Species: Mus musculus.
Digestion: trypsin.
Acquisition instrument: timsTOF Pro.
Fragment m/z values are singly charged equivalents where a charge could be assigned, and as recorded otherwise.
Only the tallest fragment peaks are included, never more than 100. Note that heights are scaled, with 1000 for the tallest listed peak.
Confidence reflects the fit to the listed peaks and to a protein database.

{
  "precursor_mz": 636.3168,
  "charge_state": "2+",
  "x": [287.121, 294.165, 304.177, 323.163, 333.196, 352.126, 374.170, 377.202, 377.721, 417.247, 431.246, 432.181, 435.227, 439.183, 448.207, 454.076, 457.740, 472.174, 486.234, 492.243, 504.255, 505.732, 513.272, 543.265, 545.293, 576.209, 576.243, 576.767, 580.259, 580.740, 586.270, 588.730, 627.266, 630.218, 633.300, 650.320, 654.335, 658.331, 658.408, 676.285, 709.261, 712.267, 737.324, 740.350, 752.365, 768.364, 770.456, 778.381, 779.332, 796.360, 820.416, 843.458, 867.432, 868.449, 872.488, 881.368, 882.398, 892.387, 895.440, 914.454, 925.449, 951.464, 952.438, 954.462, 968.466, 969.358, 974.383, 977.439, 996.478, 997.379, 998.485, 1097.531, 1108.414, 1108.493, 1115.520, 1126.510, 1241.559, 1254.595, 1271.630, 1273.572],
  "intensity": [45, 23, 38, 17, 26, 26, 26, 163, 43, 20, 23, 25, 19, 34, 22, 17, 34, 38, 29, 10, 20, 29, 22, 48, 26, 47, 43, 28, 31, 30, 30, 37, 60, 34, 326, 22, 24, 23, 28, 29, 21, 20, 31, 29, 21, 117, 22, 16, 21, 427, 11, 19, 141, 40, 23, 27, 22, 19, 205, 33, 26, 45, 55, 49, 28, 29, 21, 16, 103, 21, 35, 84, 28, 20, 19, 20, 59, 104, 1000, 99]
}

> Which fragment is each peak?
  377.202 y3 +TEK
  968.466 y8
  1115.520 y9 +F
  304.177 b2 +RF
  504.255 b4 +EA
  633.300 b5 +E
  796.360 b6 +Y
  895.440 b7 +V
  996.478 b8 +T
  779.332 b6-NH3
  1108.493 b9-NH3
  768.364 a6
  867.432 a7
  1271.630 precursor

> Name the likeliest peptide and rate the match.
RFEAEYVTEK
Conf.: 0.99